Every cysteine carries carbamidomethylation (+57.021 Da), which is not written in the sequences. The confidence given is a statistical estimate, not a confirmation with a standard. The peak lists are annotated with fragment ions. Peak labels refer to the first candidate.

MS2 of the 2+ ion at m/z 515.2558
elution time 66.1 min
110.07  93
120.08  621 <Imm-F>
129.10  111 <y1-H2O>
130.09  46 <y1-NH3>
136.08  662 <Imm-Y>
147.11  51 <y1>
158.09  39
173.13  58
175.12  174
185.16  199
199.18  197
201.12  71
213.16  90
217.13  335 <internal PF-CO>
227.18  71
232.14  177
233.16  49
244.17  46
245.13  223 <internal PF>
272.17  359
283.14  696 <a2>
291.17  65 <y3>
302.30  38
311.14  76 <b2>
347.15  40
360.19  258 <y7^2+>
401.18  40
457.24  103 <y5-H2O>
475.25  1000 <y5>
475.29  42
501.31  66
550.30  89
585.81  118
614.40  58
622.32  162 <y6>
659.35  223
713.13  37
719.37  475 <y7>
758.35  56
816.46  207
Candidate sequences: {"FYPFPSSGK": 0.99}
Mods: none; Chemical formula: C51H68N10O13; Theoretical neutral mass: 1028.4967 Da; Mass error: +0.3 ppm; Source protein: Aspartate aminotransferase (A0A0F7SKG2); Observed mass: 1028.497 Da; Order taken from the database: F1-Y2, P5-S6, S7-G8

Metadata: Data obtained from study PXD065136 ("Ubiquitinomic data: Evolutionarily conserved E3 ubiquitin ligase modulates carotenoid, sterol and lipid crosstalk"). Species: Phaffia rhodozyma. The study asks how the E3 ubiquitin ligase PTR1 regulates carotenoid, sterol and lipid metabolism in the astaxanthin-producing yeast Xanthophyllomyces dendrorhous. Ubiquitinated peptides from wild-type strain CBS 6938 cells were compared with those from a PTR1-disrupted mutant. Proteolytic enzyme: trypsin. Spectra were acquired by HCD fragmentation; the instrument was Q Exactive HF-X.